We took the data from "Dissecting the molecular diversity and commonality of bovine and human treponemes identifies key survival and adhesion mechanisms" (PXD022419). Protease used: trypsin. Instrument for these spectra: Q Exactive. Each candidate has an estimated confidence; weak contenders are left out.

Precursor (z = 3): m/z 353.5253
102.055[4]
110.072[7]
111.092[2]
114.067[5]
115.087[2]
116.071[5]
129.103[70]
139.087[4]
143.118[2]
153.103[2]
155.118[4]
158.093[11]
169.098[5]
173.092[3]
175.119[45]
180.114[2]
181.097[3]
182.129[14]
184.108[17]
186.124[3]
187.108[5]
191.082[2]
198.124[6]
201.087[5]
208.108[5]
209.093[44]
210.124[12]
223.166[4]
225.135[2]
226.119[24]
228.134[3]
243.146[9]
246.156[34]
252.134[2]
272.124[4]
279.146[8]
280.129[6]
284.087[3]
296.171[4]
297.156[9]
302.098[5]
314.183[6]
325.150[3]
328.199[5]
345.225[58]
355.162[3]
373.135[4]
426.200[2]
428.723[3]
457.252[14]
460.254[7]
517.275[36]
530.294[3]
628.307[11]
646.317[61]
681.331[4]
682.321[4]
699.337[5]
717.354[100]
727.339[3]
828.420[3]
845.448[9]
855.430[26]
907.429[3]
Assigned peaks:
  102.055 immonium E
  158.093 y1-NH3+
  173.092 int. AE-CO
  175.119 y1+
  186.124 a2+
  198.124 b4-H2O++
  201.087 int. AE
  243.146 int. NK
  246.156 y2+
  272.124 int. GDV
  284.087 int. EGD-H2O
  302.098 int. EGD
  314.183 int. NKA
  328.199 y3-NH3+
  345.225 y3+
  373.135 int. AEGD
  460.254 y4+
  517.275 y5+
  628.307 y6-H2O+
  646.317 y6+
  699.337 y7-H2O+
  717.354 y7+
  828.420 y8-NH3+
  845.448 y8+
Best candidate: VNKAEGDVAR
Certainty: 0.99
Other contenders: none
Mods: none
Monoisotopic mass: 1057.5516 Da
Source protein: Protein HflK (HMPREF9195_02293, A0AA87TE12)
Position in protein: 248-257
Precursor neutral mass: 1057.554 Da
Order not shown by the fragments: V1-N2